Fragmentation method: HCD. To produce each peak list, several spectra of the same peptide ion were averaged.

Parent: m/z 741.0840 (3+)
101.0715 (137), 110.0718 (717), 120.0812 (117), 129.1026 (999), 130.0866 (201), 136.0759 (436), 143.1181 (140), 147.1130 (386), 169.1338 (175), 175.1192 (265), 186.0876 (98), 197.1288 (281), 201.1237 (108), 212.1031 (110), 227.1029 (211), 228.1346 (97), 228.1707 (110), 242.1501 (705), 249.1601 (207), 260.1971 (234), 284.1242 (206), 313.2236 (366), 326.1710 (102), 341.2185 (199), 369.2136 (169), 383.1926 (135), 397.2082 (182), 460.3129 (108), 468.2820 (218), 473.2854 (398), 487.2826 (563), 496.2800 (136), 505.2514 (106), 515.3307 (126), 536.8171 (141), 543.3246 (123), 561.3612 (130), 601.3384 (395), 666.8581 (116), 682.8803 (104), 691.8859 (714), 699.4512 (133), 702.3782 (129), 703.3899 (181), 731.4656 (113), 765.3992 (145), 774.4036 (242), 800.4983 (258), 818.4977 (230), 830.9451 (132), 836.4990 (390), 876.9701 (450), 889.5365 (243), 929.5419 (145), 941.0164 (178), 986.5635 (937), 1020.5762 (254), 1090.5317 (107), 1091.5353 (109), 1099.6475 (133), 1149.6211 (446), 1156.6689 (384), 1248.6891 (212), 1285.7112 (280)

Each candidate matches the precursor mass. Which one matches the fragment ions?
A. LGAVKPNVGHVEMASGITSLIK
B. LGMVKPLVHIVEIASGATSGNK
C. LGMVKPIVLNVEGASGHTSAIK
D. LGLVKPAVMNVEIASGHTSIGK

Candidate A. Matches (b and y ions) = 22 for A, 1 for B, 2 for C and 2 for D.

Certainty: 99%
Ions assigned:
ion	m/z
H immonium	110.0718
y1-H2O	129.1026
y1-NH3	130.0866
a2	143.1181
y1	147.1130
int(SL)	201.1237
int(PN)	212.1031
int(GAV)	228.1346
int(VK)	228.1707
b3	242.1501
y2	260.1971
a4	313.2236
b4	341.2185
y4	460.3129
b10++	487.2826
int(PNVGH)	505.2514
b11++	536.8171
y5	561.3612
b12++	601.3384
b13++	666.8581
b14++	702.3782
y21+++	703.3899
y7	731.4656
b16-H2O++	765.3992
b16++	774.4036
y8	818.4977
b17++	830.9451
b9	836.4990
y17++	876.9701
y9	889.5365
y18++	941.0164
y10	1020.5762
y11	1149.6211
y12	1248.6891